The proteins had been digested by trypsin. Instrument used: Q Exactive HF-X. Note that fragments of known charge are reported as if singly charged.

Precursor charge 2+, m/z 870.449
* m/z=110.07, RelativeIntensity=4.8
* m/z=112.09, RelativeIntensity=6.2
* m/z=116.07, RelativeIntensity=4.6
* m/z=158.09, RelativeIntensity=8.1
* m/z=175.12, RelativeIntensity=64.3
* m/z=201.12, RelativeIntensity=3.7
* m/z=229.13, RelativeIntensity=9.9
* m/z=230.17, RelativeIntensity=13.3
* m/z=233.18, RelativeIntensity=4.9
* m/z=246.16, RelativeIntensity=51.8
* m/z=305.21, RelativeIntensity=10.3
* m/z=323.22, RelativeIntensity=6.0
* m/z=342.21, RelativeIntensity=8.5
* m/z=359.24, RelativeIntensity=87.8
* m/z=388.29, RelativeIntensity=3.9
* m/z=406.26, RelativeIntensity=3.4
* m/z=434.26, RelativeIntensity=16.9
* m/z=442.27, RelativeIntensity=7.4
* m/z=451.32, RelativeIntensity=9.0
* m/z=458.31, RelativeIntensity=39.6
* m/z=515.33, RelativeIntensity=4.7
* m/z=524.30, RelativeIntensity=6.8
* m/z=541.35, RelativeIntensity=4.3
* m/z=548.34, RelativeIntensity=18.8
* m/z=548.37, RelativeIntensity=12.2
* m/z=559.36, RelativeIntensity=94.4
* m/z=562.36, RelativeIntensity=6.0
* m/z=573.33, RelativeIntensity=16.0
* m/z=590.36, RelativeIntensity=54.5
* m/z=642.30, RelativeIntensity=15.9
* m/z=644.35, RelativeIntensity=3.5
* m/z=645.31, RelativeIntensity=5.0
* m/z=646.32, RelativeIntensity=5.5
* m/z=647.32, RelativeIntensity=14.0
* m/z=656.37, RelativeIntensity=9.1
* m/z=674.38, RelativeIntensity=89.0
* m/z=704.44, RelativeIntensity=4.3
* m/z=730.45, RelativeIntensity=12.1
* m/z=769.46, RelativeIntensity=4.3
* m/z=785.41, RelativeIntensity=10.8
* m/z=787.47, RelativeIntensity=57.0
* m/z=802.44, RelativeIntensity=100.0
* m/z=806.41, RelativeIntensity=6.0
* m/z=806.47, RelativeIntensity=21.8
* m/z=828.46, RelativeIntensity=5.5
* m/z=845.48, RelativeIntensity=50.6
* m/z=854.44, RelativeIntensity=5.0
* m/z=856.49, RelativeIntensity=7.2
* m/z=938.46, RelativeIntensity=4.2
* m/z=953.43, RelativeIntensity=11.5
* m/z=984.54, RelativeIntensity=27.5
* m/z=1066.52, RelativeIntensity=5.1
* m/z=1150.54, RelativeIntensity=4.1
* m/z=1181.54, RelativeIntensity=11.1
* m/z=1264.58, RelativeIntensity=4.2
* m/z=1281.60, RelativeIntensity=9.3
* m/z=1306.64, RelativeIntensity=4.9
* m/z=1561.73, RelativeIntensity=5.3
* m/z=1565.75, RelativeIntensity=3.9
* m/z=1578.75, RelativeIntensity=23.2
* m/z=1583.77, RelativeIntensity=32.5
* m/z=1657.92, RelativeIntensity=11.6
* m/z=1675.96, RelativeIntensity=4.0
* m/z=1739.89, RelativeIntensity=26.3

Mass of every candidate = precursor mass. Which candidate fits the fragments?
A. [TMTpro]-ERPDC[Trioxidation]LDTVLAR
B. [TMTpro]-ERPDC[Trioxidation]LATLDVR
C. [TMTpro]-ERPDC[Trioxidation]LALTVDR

[TMTpro]-ERPDC[Trioxidation]LDTVLAR, option A. b and y ions matched to peaks: 16 for A, 12 for B and 12 for C.

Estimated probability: 0.90
Annotation:
R-NH3 immonium 112.09
y1-NH3 158.09
y1 175.12
internal TV 201.12
y2-NH3 229.13
y2 246.16
whole tag 305.21
y3-NH3 342.21
y3 359.24
a1 406.26
b1 434.26
y4 458.31
y5-H2O 541.35
y5 559.36
a2 562.36
b2-NH3 573.33
b2 590.36
y11-NH3^2 645.31
y6-H2O 656.37
y6 674.38
y7-H2O 769.46
b4-NH3 785.41
y7 787.47
b4 802.44
y8 938.46
b5 953.43
b6 1066.52
y10 1150.54
b7 1181.54
b8-H2O 1264.58
y11 1306.64
precursor 1739.89